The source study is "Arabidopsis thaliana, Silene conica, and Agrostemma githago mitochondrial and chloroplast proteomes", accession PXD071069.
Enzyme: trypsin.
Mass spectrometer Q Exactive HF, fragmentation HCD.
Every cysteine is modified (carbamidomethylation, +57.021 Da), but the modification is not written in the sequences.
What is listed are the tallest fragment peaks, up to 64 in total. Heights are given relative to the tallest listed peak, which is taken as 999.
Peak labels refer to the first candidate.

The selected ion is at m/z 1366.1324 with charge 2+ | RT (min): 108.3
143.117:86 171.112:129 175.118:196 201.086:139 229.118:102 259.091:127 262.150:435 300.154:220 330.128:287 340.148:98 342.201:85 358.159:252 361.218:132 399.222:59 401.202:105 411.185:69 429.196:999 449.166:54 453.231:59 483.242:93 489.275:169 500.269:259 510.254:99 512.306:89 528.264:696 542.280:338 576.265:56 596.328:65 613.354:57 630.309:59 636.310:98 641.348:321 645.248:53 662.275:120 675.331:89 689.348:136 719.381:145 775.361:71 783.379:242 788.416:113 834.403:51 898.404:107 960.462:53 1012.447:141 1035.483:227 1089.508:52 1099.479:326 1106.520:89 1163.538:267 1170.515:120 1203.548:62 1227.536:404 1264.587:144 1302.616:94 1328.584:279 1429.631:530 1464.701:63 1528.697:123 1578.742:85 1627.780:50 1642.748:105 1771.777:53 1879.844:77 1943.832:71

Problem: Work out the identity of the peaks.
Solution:
143.117	a2
171.112	b2
175.118	y1
201.086	int(AE)
229.118	int(EV)
259.091	int(EE)
262.150	y2
300.154	b3
330.128	int(AEE)
340.148	int(EEV-H2O)
342.201	int(EVI)
358.159	int(EEV)
361.218	y3
401.202	a4
411.185	b4-H2O
429.196	b4
449.166	int(FGDE)
489.275	y4
500.269	a5
510.254	b5-H2O
528.264	b5
613.354	a6
636.310	y5
641.348	b6
719.381	y6-CH4SO
783.379	y6
788.416	b7
834.403	y7-CH4SO
898.404	y7
960.462	b9
1012.447	y8
1035.483	y9-CH4SO
1089.508	b10
1099.479	y9
1106.520	y10-CH4SO
1163.538	y11-CH4SO
1170.515	y10
1203.548	b11
1227.536	y11
1264.587	y12-CH4SO
1302.616	b12
1328.584	y12
1429.631	y13
1464.701	y14-CH4SO
1528.697	y14
1578.742	y15-CH4SO
1642.748	y15
1771.777	y16
1879.844	y18-CH4SO
1943.832	y18

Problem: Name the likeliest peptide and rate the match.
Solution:
1. VAEEVIFGDENVTTGASNDFM[Oxidation]QVSR [0.99]

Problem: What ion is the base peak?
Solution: It is b4 at m/z 429.196: the first 4 residues (VAEE), charge 1+.

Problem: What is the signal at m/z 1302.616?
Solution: The signal at m/z 1302.616 is annotated b12: the first 12 residues (VAEEVIFGDENV), charge 1+.

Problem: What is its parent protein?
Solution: ATP-dependent zinc metalloprotease FTSH 5, chloroplastic (FTSH5, Q9FH02, Arabidopsis thaliana), residues 575 to 599 (not unique: other genes encoding it, 4).

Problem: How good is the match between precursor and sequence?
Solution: The m/z should be 1366.1294 in theory, so the error is +2.2 ppm.